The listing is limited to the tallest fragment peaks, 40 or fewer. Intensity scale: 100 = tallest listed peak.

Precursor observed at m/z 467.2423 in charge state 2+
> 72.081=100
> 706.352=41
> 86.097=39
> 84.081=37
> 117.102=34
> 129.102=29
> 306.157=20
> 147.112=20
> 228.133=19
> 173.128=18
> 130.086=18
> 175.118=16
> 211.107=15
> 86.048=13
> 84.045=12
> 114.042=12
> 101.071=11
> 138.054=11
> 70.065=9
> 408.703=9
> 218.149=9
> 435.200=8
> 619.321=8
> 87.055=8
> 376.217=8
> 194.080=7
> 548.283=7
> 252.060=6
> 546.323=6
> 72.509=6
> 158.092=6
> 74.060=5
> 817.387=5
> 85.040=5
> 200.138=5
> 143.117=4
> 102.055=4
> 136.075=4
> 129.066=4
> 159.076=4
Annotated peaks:
- 72.08: Imm-V
- 84.05: Imm-E-H2O
- 86.10: Imm-L/I
- 101.07: Imm-Q
- 102.06: Imm-E
- 158.09: y1-NH3
- 159.08: int(SA)
- 175.12: y1
- 200.14: a2
- 211.11: b2-NH3
- 228.13: b2
- 306.16: y2
- 408.70: y7-H2O++
- 435.20: y3
- 548.28: y4
- 619.32: y5
- 706.35: y6
- 817.39: y7-NH3
Putative peptide: VQSAIEMR (confident, 99%)
Mods: none
Theoretical neutral mass: 932.4750 Da
Precursor error: -5.2 ppm
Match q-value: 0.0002
Measured neutral mass: 932.470 Da

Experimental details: The biological source of the sample is Nitrospira moscoviensis. Sample conditions: run type: fraction series; strain: M-1; genome: NZ_CP011801.1; material: cells; medium: NOB mineral salts medium with nitrite; setting: membrane bioreactor, steady state; extract: soluble protein fraction, high pH reversed-phase fractionated; fraction: high pH fraction 2. Proteolytic enzyme: trypsin. Acquired on Q Exactive.